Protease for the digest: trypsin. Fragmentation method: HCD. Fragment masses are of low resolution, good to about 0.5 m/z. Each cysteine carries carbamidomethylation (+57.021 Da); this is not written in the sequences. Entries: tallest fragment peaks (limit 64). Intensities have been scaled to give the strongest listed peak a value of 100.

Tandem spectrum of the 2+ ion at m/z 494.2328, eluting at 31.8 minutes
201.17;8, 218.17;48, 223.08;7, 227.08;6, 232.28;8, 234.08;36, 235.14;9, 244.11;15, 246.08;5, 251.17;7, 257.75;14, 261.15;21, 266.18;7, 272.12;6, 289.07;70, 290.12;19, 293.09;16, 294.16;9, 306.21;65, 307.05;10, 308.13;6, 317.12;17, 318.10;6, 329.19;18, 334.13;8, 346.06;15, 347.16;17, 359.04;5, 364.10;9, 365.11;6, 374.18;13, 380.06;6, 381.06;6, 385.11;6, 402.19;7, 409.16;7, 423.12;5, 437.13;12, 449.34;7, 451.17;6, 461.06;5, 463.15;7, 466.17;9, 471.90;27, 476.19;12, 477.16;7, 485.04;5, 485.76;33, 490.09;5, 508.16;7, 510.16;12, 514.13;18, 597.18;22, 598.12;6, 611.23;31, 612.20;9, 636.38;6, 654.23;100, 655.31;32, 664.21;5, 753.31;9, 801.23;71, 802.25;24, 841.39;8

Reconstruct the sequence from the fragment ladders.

Precursor (2+) at m/z 494.2328: neutral mass 986.451 Da.

The y ladder begins at 19.018 (water plus a proton) and is read from the C-terminus:
y2 218.17: +199.15 = a mass that would fit A + K/Q
y3 347.16: +128.99 = E
y4 510.16: +163.00 = Y
y5 597.18: +87.02 = S
y6 654.23: +57.05 = G
y7 801.23: +147.00 = F
Going from the last y ion to the whole peptide (MH+): 186.23 = W

b fragments, read from the N-terminus, starting with one proton (1.007):
b2 334.13: +333.12 = a mass that would fit F + W, or M(+15.99) + W
b? 841.39: +507.26 = a gap (residues unknown)
Between the last b ion and the whole peptide (MH+ - H2O): 128.06 = K/Q

Across the two ladders, b 841.39 to the complement of y 218.17: 71.09 = A

Sequence matched: WFGSYEAK (theoretical mass 986.450 Da). Caveat: nothing in these steps tells K from Q.

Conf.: 99%
Annotated peaks: y2 at 218.17, y3 at 347.16, y4 at 510.16, y5 at 597.18, y6 at 654.23, y7 at 801.23, b2 at 334.13, b7 at 841.39, y3-H2O at 329.19, a2 at 306.21, y5 isotope at 598.12, y6 isotope at 655.31, y7 isotope at 802.25